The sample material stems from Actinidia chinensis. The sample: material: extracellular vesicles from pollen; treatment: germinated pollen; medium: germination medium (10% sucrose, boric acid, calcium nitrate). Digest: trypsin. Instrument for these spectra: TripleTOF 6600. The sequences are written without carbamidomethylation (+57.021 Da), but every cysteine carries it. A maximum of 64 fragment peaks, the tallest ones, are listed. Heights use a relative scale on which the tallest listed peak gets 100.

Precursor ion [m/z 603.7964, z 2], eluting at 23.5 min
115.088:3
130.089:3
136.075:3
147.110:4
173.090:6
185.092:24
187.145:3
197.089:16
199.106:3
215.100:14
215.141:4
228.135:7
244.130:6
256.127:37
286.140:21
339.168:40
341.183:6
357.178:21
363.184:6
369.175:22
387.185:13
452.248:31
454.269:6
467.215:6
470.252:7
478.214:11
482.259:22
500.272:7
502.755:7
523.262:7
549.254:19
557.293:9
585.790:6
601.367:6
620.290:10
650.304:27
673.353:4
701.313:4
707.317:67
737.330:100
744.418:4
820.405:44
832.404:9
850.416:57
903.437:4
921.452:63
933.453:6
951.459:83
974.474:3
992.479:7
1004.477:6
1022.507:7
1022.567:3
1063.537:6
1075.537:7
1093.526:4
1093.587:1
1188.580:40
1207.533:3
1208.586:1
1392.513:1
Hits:
  (ac)-TAATLSAADSEK	99%
Modified residues: acetylation on the N-terminus
Theoretical neutral mass: 1205.5776 Da
Precursor error: +0.6 ppm
Share of listed intensity explained: 38%
Backbone bonds with an ion: 10 of 11
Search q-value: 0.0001
From protein: UTP--glucose-1-phosphate uridylyltransferase (CEY00_Acc05339, A0A2R6RJ79)
Residues: 2-13
Explained peaks: 147.110: y1, 363.184: y3, 478.214: y4, 549.254: y5, 620.290: y6, 707.317: y7, 820.405: y8, 921.452: y9, 992.479: y10, 1063.537: y11, 215.100: b2, 286.140: b3, 387.185: b4, 500.272: b5, 903.437: y9-H2O, 974.474: y10-H2O, 523.262: y11-H2O++, 197.089: b2-H2O, 369.175: b4-H2O, 482.259: b5-H2O, 244.130: internal AAT